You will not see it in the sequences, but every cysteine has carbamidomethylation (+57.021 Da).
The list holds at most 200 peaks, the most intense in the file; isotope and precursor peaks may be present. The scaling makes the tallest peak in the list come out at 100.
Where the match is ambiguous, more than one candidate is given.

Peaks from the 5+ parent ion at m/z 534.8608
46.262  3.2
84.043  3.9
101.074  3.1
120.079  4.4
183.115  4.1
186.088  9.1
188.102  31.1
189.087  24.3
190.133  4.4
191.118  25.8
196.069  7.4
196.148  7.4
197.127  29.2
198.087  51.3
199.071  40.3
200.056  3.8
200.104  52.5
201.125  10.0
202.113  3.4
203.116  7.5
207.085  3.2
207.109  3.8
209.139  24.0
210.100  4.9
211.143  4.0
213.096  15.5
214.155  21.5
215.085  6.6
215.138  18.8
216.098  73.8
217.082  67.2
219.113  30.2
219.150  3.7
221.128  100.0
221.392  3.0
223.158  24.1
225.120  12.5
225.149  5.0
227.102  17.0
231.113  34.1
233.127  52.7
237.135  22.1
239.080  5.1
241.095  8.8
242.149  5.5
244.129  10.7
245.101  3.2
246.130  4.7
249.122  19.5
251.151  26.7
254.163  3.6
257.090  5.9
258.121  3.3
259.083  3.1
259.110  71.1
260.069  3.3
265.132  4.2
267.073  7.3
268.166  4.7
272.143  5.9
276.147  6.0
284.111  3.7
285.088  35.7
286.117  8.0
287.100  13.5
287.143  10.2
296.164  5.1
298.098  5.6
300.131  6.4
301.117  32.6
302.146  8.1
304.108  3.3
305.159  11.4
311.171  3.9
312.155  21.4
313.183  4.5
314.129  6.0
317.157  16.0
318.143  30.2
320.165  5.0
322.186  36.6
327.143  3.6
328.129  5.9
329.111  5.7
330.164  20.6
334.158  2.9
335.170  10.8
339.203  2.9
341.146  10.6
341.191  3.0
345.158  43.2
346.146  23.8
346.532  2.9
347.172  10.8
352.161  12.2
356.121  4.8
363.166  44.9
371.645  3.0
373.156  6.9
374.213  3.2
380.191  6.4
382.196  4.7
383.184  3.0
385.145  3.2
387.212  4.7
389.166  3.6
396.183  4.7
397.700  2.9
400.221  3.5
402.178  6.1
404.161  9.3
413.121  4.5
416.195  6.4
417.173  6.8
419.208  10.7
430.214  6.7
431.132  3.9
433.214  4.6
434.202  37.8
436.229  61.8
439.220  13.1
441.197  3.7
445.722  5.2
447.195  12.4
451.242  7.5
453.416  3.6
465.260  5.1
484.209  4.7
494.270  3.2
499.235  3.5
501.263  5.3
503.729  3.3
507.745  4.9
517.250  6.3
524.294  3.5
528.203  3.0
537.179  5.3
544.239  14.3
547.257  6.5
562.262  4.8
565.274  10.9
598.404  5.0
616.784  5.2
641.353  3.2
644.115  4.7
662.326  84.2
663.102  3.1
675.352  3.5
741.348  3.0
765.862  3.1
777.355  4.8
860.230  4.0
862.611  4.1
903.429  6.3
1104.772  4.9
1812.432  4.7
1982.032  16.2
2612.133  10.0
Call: NTFAQLSELHCDKLHVDPENFR
P(correct): 90%
Also possible: none
Chemical formula: C116H176N34O37S
Precursor mass error: +0.7 ppm
Share of listed intensity explained: 34%
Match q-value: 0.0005
Stretches of unproven order: N1-T2, S7-V16, F21-R22
Peak labels: 84.043 (Imm-E-H2O); 120.079 (Imm-F); 188.102 (a2); 198.087 (b2-H2O); 199.071 (b2-NH3); 216.098 (b2); 305.159 (y2-NH3); 312.155 (internal VDP); 322.186 (y2); 330.164 (internal LSE); 335.170 (a3); 341.146 (internal PEN); 345.158 (b3-H2O); 347.172 (internal FAQ); 352.161 (internal HVD); 363.166 (b3); 380.191 (internal ELH); 400.221 (internal AQLS); 404.161 (internal CDK); 413.121 (internal HCD); 416.195 (b4-H2O); 417.173 (b4-NH3); 419.208 (y3-NH3); 434.202 (b4); 436.229 (y3); 441.197 (internal VDPE); 494.270 (internal DKLH); 547.257 (y4-H2O); 562.262 (b5); 565.274 (y4); 662.326 (y5); 675.352 (b6); 777.355 (y6)

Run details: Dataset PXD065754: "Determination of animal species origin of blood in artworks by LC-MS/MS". Tryptic digestion (2 h, 25 °C, 50 mM NH4HCO3), C18 cleanup, dried; nanoLC on PepMap C18 trap and analytical column, formic acid water/acetonitrile gradient, ESI-Q-TOF MS/MS in positive mode, data-dependent top-10 fragmentation. Recorded for this sample: extract: tryptic peptide digest. Protease for the digest: trypsin. Spectra were acquired on timsTOF HT.